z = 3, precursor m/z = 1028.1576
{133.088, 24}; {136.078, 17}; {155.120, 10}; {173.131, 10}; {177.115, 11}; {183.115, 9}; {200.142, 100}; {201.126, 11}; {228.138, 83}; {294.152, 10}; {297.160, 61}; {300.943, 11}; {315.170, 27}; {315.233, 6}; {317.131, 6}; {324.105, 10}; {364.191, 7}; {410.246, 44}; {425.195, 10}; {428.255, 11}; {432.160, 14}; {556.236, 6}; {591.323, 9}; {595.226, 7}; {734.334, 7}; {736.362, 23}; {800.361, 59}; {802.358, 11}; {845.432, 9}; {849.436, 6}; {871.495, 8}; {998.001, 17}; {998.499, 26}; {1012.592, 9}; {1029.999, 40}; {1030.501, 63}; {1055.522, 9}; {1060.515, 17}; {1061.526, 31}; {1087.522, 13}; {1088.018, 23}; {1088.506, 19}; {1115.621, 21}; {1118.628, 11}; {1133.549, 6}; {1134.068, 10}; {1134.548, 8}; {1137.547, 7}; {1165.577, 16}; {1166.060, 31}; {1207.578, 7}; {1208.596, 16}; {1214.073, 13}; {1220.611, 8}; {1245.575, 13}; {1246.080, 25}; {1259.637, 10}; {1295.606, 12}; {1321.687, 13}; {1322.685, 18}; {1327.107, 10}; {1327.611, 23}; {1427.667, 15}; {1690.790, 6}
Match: NISLYC(cam)GVDPTGDSMHIGHLIPFMMM(ox)K isolated at M+2
Certainty: 80%
Runners-up: NISLYC(cam)GVDPTGDSMHIGHLIPFMM(ox)MK isolated at M+2 - 5%
Protein match: Tyrosine--tRNA ligase (tyrS, A0A2R8A3N8); Location: 30-56; Taxon: Carnobacterium divergens; Observed mass: 3081.451 Da (M+2 peak)
Identified fragments for the leading candidate:
* 294.152 = y2
* 425.195 = y3
* 556.236 = y4
* 800.361 = y6
* 1220.611 = y10
* 1029.999 = y18²⁺
* 1087.522 = y19²⁺
* 1245.575 = y22²⁺
* 1327.107 = y23²⁺
* 228.138 = b2
* 315.170 = b3
* 428.255 = b4
* 591.323 = b5
* 736.362 = y6-CH4SO
* 998.001 = y18-CH4SO²⁺
* 297.160 = b3-H2O
* 410.246 = b4-H2O
* 734.334 = b6-NH3
* 200.142 = a2
* 173.131 = internal IS-CO
* 183.115 = internal IS-H2O
* 201.126 = internal IS
* 317.131 = internal C(cam)GV
* 324.105 = internal YC(cam)
* 364.191 = internal SLY
* 432.160 = internal C(cam)GVD
* 136.078 = imm Y
* 998.499 = y18-CH4SO²⁺+i
* 1030.501 = y18²⁺+i
* 1088.018 = y19²⁺+i
* 1246.080 = y22²⁺+i
* 1327.611 = y23²⁺+i

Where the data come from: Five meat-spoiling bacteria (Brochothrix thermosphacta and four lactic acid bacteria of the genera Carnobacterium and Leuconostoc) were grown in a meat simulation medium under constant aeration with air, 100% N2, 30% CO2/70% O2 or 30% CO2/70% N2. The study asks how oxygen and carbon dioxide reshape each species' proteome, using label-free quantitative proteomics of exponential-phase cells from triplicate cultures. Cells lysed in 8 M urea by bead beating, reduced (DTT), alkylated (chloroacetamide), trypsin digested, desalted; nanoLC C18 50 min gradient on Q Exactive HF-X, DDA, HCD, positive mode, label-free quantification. Sample conditions: material: bacterial cells; medium: meat simulation medium; time: exponential growth phase. The proteins were cleaved with trypsin. Tandem mass spectra were obtained on Q Exactive HF-X by means of HCD fragmentation.